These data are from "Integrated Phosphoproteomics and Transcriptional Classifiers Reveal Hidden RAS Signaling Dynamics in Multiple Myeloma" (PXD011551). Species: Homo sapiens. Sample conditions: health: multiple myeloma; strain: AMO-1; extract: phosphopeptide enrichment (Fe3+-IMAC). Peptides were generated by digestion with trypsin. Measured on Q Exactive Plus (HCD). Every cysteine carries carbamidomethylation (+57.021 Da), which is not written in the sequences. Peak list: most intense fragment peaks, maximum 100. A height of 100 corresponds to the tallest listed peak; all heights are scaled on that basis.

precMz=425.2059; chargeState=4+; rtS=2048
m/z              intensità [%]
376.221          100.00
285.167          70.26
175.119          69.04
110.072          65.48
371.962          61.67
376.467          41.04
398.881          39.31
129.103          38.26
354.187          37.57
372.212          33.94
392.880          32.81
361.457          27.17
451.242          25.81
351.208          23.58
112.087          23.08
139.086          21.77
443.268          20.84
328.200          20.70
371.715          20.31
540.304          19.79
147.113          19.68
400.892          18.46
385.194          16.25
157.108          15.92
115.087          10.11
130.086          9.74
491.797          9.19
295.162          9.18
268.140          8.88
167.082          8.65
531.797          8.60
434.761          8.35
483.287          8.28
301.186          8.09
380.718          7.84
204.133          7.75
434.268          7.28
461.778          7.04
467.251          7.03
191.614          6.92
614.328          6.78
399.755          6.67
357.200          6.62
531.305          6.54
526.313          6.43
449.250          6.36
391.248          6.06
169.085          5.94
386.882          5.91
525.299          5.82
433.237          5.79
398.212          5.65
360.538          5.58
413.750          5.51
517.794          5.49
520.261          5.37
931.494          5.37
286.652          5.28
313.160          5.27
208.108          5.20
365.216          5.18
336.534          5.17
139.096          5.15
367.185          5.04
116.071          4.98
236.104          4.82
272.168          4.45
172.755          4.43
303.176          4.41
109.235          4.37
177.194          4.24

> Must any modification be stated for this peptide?
The answer is yes: phosphorylation on S3 and phosphorylation on S5.

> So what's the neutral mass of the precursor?
That works out to 1696.794 Da: (m/z − 1.00728) × 4.

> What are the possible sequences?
{"RQS[+79.9663]PS[+79.9663]PSTRPIRR": "95%"}

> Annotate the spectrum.
- imm R-NH3, 112.087
- y1-H2O+, 157.108
- y1+, 175.119
- b2-NH3+, 268.140
- b2+, 285.167
- y8+++, 328.200
- b3-H3PO4+, 354.187
- y6++, 399.755
- y7-H2O++, 434.268
- y7-NH3++, 434.761
- y7++, 443.268
- b4-H3PO4+, 451.242
- y8-NH3++, 483.287
- y8++, 491.797
- y9-H3PO4++, 526.313

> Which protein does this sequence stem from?
Serine/arginine repetitive matrix protein 1 (SRRM1, Q8IYB3), residues 711 to 723.

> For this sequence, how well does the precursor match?
m/z (calc) = 425.2054; error = +1.3 ppm.